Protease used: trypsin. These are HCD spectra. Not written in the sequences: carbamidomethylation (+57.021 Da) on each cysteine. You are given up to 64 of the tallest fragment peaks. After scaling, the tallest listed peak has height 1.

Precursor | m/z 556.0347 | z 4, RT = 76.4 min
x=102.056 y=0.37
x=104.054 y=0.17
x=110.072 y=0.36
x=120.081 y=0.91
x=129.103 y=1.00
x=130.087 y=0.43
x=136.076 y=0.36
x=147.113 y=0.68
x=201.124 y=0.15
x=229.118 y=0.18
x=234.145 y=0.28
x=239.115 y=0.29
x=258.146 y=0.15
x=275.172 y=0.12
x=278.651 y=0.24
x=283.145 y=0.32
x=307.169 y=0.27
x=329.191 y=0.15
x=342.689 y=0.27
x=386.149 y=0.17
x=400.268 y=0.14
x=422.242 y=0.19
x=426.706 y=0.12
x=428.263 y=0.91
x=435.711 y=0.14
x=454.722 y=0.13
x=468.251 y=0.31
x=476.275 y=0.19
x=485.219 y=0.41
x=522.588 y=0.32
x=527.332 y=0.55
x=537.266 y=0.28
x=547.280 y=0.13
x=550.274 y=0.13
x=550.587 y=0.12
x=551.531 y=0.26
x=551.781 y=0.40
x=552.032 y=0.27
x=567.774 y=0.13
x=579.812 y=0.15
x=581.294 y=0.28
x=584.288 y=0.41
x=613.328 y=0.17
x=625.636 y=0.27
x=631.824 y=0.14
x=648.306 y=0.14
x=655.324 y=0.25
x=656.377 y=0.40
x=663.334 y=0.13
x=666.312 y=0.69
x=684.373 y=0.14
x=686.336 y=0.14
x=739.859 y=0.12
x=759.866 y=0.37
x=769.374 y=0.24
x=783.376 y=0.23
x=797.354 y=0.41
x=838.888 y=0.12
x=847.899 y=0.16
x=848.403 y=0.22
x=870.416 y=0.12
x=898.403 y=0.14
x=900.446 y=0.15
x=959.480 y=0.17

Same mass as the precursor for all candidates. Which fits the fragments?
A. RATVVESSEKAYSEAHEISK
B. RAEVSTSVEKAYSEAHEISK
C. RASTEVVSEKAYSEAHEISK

RATVVESSEKAYSEAHEISK, candidate A. Matched b and y fragment ions: 23 for A, 15 for B and 16 for C.

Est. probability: 99%
Explained peaks: 147.113 y1, 234.145 y2, 476.275 y4, 613.328 y5, 307.169 y5++, 684.373 y6, 342.689 y6++, 900.446 y8, 567.774 y10++, 631.824 y11++, 739.859 y13++, 783.376 y14++, 522.588 y14+++, 847.899 y15++, 329.191 b3, 428.263 b4, 527.332 b5, 656.377 b6, 959.480 b9, 579.812 b11++, 769.374 b14++, 625.636 b17+++, 663.334 b18+++, 129.103 y1-H2O, 130.087 y1-NH3, 838.888 y15-H2O++, 400.268 a4, 551.531 prec-H2O++++, 551.781 prec-NH3++++, 201.124 internal TV, 229.118 internal VE, 258.146 internal EK, 102.056 immonium E, 110.072 immonium H, 136.076 immonium Y, 552.032 prec-NH3++++ iso1, 848.403 y15++ iso1